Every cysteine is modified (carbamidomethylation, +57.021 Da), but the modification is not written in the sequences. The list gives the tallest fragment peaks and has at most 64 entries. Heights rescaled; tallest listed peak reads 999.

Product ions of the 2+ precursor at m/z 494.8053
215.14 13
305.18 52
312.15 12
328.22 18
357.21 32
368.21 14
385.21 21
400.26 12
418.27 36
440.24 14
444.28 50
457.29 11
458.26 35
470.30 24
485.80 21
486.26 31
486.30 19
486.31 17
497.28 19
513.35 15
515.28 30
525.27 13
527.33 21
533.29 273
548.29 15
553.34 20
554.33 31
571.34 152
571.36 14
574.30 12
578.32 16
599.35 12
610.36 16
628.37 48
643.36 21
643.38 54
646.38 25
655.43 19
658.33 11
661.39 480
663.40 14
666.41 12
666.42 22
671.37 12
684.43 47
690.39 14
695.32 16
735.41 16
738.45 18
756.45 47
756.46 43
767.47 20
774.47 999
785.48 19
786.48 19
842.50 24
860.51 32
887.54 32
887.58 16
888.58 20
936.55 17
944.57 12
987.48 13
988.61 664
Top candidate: TLLKDITGK
Assignment confidence: 0.99
Mods: none | Formula: C44H81N11O14 | Share of listed intensity explained: 81% | Backbone bonds with an ion: 8 of 8 | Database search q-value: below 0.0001 | Protein's organism: Chryseobacterium nematophagum | Observed mass: 987.596 Da | Stretches of unproven order: none
Explained peaks: 305.18 (y3); 418.27 (y4); 533.29 (y5); 661.39 (y6); 774.47 (y7); 444.28 (y8++); 215.14 (b2); 328.22 (b3); 571.34 (b5); 684.43 (b6); 785.48 (b7); 842.50 (b8); 400.26 (y4-H2O); 515.28 (y5-H2O); 643.38 (y6-H2O); 756.46 (y7-H2O); 553.34 (b5-H2O); 666.41 (b6-H2O); 767.47 (b7-H2O); 485.80 (precursor-H2O++); 486.30 (precursor-NH3++); 988.61 (precursor); 357.21 (int. LKD); 458.26 (int. KDIT); 470.30 (int. LLKD); 786.48 (b7 isotope)

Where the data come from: The sample comes from Chryseobacterium nematophagum. Recorded for this sample: material: culture supernatant (secreted proteins); time: overnight culture; extract: TCA precipitation. For digestion, trypsin was used. The instrument in this experiment was timsTOF HT.